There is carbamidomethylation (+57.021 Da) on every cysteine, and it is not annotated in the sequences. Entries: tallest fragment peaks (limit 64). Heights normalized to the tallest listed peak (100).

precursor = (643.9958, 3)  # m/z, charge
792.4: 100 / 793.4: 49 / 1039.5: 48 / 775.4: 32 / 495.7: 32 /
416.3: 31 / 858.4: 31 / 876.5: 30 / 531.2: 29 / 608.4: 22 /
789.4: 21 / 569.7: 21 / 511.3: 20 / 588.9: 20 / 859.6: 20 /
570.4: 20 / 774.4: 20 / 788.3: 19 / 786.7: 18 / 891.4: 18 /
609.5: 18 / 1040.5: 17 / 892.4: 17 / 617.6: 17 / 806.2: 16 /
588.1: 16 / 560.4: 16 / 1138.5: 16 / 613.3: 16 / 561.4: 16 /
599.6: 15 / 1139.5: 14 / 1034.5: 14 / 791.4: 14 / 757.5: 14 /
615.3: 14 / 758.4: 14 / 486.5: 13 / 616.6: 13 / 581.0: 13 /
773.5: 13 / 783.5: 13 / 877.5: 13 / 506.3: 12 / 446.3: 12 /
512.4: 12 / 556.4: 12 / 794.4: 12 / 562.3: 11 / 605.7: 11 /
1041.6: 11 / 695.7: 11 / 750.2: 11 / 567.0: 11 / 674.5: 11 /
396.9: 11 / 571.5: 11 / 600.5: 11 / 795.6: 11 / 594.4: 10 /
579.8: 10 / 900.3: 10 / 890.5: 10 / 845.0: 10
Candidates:
1) DLK[Label:13C(6)15N(2)]PVLDSYVFNDGSSR[Label:13C(6)15N(4)] (near certain)
Elemental formula: C72[13C]12H130N16[15N]6O29
Precursor error: +2.9 ppm
Bonds covered: 7 of 16
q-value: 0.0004
Protein: Tumor susceptibility gene 101 protein (TSG101, Q99816)
Residues: 34-50
Species: Homo sapiens
Measured neutral mass: 1928.966 Da
Fragment matches: y4 416.3; y8^2+ 446.3; y5 531.2; y7-NH3 775.4; y14^2+ 783.5; b7 789.4; y7 792.4; y7 13C 793.4; b8 876.5; b8 13C 877.5; y8 891.4; b9 1039.5; b9 13C 1040.5

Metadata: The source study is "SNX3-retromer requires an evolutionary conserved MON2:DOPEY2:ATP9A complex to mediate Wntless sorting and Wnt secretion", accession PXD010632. Taxon: Homo sapiens. Conditions of this sample: strain: RPE-1; material: cell lysate; extract: GFP nanotrap immunoprecipitation; silac channels: GFP (light), GFP-SNX3 (medium), GFP-SNX12 (heavy). Peptides were produced with trypsin as the protease. MS2 spectra: CID, acquired on LTQ Orbitrap Velos. The fragment scans are low resolution (about ±0.5 m/z).